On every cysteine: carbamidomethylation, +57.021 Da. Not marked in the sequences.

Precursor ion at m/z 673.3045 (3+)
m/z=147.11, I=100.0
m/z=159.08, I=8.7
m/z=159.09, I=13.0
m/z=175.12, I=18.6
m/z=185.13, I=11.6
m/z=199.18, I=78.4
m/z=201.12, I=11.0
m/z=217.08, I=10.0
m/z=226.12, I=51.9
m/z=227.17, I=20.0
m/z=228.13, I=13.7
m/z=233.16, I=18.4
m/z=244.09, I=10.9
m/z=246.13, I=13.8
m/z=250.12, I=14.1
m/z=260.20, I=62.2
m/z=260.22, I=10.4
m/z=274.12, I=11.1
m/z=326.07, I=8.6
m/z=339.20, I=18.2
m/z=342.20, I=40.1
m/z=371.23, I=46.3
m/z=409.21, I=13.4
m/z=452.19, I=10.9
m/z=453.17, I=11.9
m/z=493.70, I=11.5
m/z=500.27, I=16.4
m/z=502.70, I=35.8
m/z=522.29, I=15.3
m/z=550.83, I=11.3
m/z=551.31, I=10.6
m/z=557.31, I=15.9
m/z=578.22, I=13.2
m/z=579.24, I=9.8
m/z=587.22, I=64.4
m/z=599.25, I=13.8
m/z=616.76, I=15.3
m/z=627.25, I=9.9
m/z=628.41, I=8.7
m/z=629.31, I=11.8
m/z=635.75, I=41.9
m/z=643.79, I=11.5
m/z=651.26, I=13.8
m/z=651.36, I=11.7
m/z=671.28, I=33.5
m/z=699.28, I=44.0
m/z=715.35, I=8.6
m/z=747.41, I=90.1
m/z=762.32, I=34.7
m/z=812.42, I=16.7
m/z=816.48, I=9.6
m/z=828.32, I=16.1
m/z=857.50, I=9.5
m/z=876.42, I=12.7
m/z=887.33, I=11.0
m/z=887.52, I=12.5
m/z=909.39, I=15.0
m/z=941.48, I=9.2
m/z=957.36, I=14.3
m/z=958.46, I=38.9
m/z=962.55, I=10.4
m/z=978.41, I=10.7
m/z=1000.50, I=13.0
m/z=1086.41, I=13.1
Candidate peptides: {"DQAHFYFSQM[+15.9949]PQIFDK": 0.90}
Mods: oxidation on M10 | Theoretical neutral mass: 2016.9040 Da | Explained intensity: 26% | Measured neutral mass: 2016.892 Da
Fragment ions:
m/z 147.11: y1+
m/z 409.21: y3+
m/z 522.29: y4+
m/z 747.41: y6+
m/z 244.09: b2+
m/z 452.19: b4+
m/z 599.25: b5+
m/z 762.32: b6+
m/z 909.39: b7+
m/z 876.42: y7-H2O+
m/z 978.41: b8-H2O+
m/z 627.25: b10-H2O++
m/z 339.20: PQI internal

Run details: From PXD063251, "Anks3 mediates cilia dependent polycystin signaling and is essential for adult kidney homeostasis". Source species: Mus musculus. Conditions of this sample: strain: Pkd1 flox/flox; Pax8rtTA; TetOCre; material: primary kidney cell culture; extract: anti-Anks3 immunoprecipitate, 75 kDa gel band. The digestion used trypsin. Tandem mass spectra were obtained on Q Exactive Plus.